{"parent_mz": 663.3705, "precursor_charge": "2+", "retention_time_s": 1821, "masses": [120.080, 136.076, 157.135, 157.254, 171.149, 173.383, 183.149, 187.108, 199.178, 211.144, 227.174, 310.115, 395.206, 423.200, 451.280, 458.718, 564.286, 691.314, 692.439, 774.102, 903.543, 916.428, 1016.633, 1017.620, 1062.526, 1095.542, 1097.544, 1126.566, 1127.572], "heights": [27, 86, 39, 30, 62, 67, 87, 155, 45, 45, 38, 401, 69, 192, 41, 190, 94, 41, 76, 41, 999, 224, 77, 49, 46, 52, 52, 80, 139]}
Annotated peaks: 183.15 -> int(LP-CO), 211.14 -> int(LP), 310.12 -> b_3, 395.21 -> a_4, 423.20 -> b_4, 692.44 -> y_6, 903.54 -> y_8, 1016.63 -> y_9
What it could be:
  DGHLPNPLPIPR 90%
Mods: none
Molecular formula: C60H96N18O16
Calculated monoisotopic mass: 1324.7252 Da
Error: +1.0 ppm
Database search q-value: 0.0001
Species: Ferrimicrobium acidiphilum
Stretches of unproven order: D1-H3, P5-N6, P7-R12

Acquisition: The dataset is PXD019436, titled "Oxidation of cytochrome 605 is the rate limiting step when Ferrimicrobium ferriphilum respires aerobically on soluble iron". The analysed material came from Ferrimicrobium acidiphilum DSM 19497. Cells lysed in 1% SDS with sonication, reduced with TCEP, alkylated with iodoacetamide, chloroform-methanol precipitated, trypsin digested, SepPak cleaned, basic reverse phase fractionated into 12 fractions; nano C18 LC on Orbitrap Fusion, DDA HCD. Conditions of this sample: strain: DSM 19497; material: cells. The sample was digested using trypsin. The instrument in this experiment was Orbitrap Fusion; ions were fragmented by HCD.